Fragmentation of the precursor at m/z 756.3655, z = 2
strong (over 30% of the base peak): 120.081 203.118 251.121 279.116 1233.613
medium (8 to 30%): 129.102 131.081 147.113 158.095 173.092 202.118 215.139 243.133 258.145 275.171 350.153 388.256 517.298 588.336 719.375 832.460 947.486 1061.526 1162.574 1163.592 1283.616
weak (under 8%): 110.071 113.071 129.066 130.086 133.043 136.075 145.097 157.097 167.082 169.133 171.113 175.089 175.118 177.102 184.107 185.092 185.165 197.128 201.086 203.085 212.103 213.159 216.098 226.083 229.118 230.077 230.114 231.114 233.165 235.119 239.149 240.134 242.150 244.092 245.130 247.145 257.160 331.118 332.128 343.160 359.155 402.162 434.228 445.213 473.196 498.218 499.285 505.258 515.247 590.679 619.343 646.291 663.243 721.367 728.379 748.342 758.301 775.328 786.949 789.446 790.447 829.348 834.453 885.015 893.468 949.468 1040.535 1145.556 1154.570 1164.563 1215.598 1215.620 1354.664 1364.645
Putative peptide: FMATNDLMAELQK
Confidence in the match: firm
Close rivals: none close
Mods: none
Chemical formula: C65H106N16O21S2
Error: +0.3 ppm
Explained intensity: 68%
Bonds covered: 12 of 12
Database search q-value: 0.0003
Organism: Nematostella vectensis
Precursor neutral mass: 1510.716 Da
Labelled peaks: 147.113 [y1]; 275.171 [y2]; 388.256 [y3]; 517.298 [y4]; 588.336 [y5]; 719.375 [y6]; 832.460 [y7]; 947.486 [y8]; 1061.526 [y9]; 1162.574 [y10]; 1233.613 [y11]; 1364.645 [y12]; 279.116 [b2]; 350.153 [b3]; 129.102 [y1-H2O]; 130.086 [y1-NH3]; 257.160 [y2-H2O]; 258.145 [y2-NH3]; 499.285 [y4-H2O]; 1145.556 [y10-NH3]; 1215.598 [y11-H2O]; 663.243 [b6-NH3]; 251.121 [a2]; 145.097 [int AT-CO]; 173.092 [int AT]; 175.089 [int MA-CO]; 201.086 [int AE]; 203.085 [int MA]; 215.139 [int EL-CO]; 216.098 [int TN]; 229.118 [int DL]; 230.077 [int ND]; 242.150 [int LQ]; 243.133 [int EL]; 245.130 [int LM]; 332.128 [int MAE]; 343.160 [int NDL]; 402.162 [int ATND]; 445.213 [int LMAE]; 120.081 [F immonium]

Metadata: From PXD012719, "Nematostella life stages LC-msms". The analysed material came from Nematostella vectensis. Eggs dejellied with cysteine; lysis in 8 M urea/ammonium bicarbonate, DTT/iodoacetamide, trypsin digestion, C18 StageTip desalting; nanoUHPLC 180-min gradient on 50 cm PepMap C18, Q Exactive Plus, data-dependent top-15 HCD. Proteolytic enzyme: trypsin. Note that fragments of known charge are reported as if singly charged.